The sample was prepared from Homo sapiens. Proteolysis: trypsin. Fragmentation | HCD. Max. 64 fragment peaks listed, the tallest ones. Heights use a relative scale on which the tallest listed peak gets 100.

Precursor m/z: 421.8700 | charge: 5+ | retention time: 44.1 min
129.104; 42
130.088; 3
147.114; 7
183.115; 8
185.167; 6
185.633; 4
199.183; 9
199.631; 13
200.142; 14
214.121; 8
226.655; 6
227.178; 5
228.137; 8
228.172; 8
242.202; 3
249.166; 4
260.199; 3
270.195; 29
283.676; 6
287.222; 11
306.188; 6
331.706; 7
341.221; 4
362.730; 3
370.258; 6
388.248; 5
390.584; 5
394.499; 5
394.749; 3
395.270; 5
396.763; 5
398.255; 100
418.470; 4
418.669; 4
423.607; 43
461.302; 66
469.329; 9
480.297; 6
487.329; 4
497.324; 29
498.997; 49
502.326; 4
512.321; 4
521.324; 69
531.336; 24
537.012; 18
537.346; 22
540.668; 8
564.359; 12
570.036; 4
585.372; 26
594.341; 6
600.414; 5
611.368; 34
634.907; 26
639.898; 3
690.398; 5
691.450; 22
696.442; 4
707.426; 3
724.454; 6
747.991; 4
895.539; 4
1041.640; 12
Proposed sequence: RLQVNLLVKPSEKIQVLK - very high
Modifications: none; Calculated mass: 2104.3096 Da; Backbone bonds with an ion: 12 of 17; Protein: Platelet glycoprotein 4 (CD36, P16671); Protein positions: 386-403; Measured neutral mass: 2104.314 Da
Fragment ions: 129.104 (y1-H2O), 130.088 (y1-NH3), 147.114 (y1), 199.183 (internal LL-CO), 199.631 (b3++), 200.142 (internal QV-CO), 214.121 (internal VN), 227.178 (internal LL), 228.137 (internal QV), 228.172 (internal VK), 242.202 (a2), 249.166 (b4++), 260.199 (y2), 270.195 (b2), 306.188 (b5++), 341.221 (internal LQV), 362.730 (b6++), 370.258 (a3), 390.584 (y10+++), 398.255 (b3), 418.470 (precursor-NH3^5), 418.669 (precursor-NH3^5 M+1), 423.607 (y11+++), 461.302 (y12+++), 469.329 (a4), 480.297 (b4-NH3), 487.329 (y4), 497.324 (b4), 498.997 (y13+++), 512.321 (y9-H2O++), 521.324 (y9++), 537.012 (y14+++), 537.346 (y14+++ M+1), 570.036 (y15+++), 585.372 (y10++), 594.341 (b5-NH3), 600.414 (y5), 611.368 (b5), 634.907 (y11++), 691.450 (y12++), 707.426 (b6-NH3), 724.454 (b6), 747.991 (y13++), 1041.640 (y9)